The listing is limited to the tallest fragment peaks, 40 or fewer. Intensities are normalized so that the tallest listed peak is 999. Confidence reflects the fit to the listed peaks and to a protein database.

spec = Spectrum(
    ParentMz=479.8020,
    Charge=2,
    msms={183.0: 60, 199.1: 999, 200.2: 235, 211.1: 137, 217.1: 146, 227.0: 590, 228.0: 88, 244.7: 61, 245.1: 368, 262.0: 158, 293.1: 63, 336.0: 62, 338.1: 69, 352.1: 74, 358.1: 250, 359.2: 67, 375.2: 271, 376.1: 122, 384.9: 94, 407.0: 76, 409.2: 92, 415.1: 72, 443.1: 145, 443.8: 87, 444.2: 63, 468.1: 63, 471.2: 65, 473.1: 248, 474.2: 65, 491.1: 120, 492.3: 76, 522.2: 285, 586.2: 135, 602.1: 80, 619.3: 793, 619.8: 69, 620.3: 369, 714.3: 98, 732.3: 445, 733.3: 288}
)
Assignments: 262.0 y2 +DK; 375.2 y3 +L; 522.2 y4 +F; 619.3 y5 +P; 732.3 y6 +I; 227.0 b2 +LI; 358.1 y3-NH3; 714.3 y6-H2O; 199.1 a2; 359.2 y3-NH3 M+1
Top candidate: LIIPFLDK (confident)
Modified residues: none; Error: -0.5 ppm; Protein's organism: Trichodesmium erythraeum; Precursor neutral mass: 957.589 Da

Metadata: The specimen is from Trichodesmium erythraeum IMS101. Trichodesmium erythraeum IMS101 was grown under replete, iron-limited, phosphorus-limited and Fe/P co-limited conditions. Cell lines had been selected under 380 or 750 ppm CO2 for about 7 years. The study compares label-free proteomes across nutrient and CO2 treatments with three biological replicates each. Sample conditions: strain: IMS101. For digestion, trypsin was used. Source instrument: Orbitrap Fusion. Fragment masses are of low resolution, good to about 0.5 m/z.